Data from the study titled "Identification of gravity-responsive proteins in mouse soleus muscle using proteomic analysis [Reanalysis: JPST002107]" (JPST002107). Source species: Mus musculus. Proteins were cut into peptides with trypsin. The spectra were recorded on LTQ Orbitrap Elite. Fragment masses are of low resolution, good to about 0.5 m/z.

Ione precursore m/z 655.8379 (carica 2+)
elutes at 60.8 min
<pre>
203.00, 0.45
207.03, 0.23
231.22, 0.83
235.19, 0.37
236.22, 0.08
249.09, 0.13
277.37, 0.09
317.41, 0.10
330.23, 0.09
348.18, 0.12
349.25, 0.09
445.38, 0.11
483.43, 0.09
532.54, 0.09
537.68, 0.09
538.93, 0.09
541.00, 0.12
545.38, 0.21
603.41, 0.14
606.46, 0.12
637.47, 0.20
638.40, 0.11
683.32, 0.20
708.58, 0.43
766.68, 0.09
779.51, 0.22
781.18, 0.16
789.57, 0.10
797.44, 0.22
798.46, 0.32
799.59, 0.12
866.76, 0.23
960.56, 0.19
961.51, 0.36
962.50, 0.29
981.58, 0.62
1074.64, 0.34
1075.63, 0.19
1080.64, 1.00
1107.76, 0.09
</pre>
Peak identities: -
Best hit: unidentified
Neutral mass: 1309.661 Da